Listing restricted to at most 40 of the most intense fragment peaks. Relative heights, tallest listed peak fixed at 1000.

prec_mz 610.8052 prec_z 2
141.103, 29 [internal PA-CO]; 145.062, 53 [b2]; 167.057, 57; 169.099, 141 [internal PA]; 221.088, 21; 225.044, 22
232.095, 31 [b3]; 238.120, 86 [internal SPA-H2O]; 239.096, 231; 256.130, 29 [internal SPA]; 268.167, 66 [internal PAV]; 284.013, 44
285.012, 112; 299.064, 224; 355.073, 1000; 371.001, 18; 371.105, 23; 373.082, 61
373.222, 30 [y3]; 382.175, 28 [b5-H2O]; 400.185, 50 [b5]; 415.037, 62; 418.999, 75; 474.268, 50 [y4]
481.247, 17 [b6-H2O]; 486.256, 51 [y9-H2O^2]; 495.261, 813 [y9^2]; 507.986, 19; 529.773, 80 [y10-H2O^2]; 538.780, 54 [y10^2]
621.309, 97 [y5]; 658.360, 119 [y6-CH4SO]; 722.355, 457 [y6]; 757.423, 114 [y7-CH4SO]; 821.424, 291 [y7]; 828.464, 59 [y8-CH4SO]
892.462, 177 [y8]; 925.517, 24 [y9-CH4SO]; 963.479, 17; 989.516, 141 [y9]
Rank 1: SGSPAVTM[+15.9949]TPTR - 99%
Mods: oxidation on M8
Chemical formula: C49H85N15O19S
Theoretical neutral mass: 1219.5867 Da
Cleavages seen: 8 of 11
Source protein: Rho GTPase-activating protein 19 (ARHGAP19, Q14CB8)
Location: 468-479
Protein's organism: Homo sapiens
Precursor neutral mass: 1219.596 Da

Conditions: Species of origin: Homo sapiens. The method of fragmentation was HCD.